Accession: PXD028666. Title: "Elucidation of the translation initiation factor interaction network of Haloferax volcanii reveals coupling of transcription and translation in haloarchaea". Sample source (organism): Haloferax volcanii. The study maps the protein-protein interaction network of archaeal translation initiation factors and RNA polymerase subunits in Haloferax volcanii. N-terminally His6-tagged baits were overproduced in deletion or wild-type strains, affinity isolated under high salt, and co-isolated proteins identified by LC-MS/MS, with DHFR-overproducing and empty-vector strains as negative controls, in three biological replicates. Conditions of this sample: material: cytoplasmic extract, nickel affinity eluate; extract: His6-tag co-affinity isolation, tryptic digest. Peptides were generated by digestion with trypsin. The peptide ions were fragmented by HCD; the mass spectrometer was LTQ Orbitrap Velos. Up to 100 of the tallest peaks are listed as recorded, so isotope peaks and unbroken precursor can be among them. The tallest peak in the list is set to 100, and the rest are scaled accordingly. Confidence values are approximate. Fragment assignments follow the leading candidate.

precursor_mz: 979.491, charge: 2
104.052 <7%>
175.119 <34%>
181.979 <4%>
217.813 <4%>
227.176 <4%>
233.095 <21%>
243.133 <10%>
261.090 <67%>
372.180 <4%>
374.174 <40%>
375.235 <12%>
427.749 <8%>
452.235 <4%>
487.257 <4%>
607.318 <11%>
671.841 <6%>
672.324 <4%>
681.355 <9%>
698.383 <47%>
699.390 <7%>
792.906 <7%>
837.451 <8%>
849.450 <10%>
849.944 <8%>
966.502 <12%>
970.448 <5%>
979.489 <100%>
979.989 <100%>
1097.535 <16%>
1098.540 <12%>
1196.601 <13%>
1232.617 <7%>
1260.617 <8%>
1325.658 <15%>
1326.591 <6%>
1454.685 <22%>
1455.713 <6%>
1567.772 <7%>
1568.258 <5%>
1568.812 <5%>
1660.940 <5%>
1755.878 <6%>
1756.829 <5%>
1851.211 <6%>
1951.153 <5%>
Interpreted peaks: 175.119 y1, 375.235 y3, 698.383 y6, 607.318 y10++, 671.841 y11++, 792.906 y13++, 849.450 y14++, 261.090 b2, 374.174 b3, 487.257 b4, 681.355 y6-NH3, 837.451 y7-NH3, 966.502 y8-NH3, 1097.535 y9-NH3, 1196.601 y10-NH3, 1325.658 y11-NH3, 1567.772 y13-NH3, 233.095 a2, 979.489 prec++, 227.176 LL internal, 243.133 EL internal, 104.052 M immonium, 699.390 y6 isotope, 849.944 y14++ isotope, 979.989 prec++ isotope, 1098.540 y9-NH3 isotope
Rank 1: MELLEEVMERPPESIR - 99%
Mods: none | Formula: C83H140N22O28S2 | Calculated monoisotopic mass: 1956.9649 Da | Explained intensity: 83% | Bond coverage: 8 of 15 | Stretches of unproven order: M1-E2, V7-R10, P11-E13, S14-I15